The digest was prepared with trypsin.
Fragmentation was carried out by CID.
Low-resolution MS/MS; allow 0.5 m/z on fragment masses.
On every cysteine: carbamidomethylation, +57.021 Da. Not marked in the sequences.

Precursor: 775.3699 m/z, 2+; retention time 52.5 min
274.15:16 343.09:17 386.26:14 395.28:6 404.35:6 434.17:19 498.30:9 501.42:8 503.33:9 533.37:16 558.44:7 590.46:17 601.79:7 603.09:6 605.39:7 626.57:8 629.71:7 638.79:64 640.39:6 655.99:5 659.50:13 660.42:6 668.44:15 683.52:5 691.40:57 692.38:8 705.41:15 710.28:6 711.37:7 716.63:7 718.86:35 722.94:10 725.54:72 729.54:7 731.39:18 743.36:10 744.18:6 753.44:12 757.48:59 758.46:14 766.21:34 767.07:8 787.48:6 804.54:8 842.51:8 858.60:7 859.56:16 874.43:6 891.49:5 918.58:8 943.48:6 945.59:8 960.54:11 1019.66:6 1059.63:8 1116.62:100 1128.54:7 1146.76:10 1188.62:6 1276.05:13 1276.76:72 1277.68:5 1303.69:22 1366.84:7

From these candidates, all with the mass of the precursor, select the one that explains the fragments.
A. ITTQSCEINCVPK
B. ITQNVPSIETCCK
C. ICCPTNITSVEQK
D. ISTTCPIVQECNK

Select C (ICCPTNITSVEQK). b and y ions that find a matching peak: 7 for A, 3 for B, 18 for C and 2 for D.

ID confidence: firm
Marked peaks:
y3: 404.35
y5: 590.46
y6: 691.40
y7: 804.54
y8: 918.58
y10: 1116.62
y11: 1276.76
y11²⁺: 638.79
y12²⁺: 718.86
b2: 274.15
b3: 434.17
b7: 859.56
b8: 960.54
b10: 1146.76
y3-H2O: 386.26
y7-NH3: 787.48
y9-H2O²⁺: 501.42
b6-NH3: 729.54
b7-NH3: 842.51
b8-NH3: 943.48
b10-H2O: 1128.54
y4 or a4: 503.33
precursor-H2O²⁺: 766.21
y6 isotope: 692.38
y11 isotope: 1277.68